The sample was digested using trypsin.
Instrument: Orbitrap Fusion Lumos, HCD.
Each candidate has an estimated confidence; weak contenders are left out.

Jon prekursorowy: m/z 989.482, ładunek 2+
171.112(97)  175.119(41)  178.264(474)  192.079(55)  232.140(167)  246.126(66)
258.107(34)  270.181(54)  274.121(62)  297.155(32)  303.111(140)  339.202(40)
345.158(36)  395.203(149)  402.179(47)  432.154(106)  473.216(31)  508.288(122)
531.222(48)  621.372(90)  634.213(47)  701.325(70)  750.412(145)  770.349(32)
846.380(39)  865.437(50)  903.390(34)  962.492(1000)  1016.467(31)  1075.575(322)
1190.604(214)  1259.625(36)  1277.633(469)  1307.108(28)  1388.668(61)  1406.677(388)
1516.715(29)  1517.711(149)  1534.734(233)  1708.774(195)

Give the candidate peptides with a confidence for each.
AVVC[+71.0371]QESDLPDELLYGR
Confidence: very likely, 90%

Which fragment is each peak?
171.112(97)[b2+]  175.119(41)[y1+]  178.264(474)[n/a]  192.079(55)[n/a]  232.140(167)[y2+]  246.126(66)[int. VC[+71.0371]-CO]
258.107(34)[int. QE]  270.181(54)[b3+]  274.121(62)[int. VC[+71.0371]]  297.155(32)[n/a]  303.111(140)[int. C[+71.0371]Q]  339.202(40)[n/a]
345.158(36)[n/a]  395.203(149)[y3+]  402.179(47)[int. VC[+71.0371]Q]  432.154(106)[int. C[+71.0371]QE]  473.216(31)[n/a]  508.288(122)[y4+]
531.222(48)[int. VC[+71.0371]QE]  621.372(90)[y5+]  634.213(47)[n/a]  701.325(70)[b6+]  750.412(145)[y6+]  770.349(32)[b7-H2O+]
846.380(39)[y14-NH3++]  865.437(50)[y7+]  903.390(34)[b8+]  962.492(1000)[y8+]  1016.467(31)[b9+]  1075.575(322)[y9+]
1190.604(214)[y10+]  1259.625(36)[y11-H2O+]  1277.633(469)[y11+]  1307.108(28)[n/a]  1388.668(61)[y12-H2O+]  1406.677(388)[y12+]
1516.715(29)[y13-H2O+]  1517.711(149)[y13-NH3+]  1534.734(233)[y13+]  1708.774(195)[y14+]

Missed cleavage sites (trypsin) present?
The peptide contains none.

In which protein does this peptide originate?
LanC-like protein 2 (LANCL2, A0A096NW13, Papio anubis), residues 184 to 200.

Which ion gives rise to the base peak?
Peak m/z 962.492 -> y8+: the last 8 residues (PDELLYGR), charge 1+.

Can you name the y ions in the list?
y1, y2, y3, y4, y5, y6, y7, y8, y9, y10, y11, y12, y13 and y14.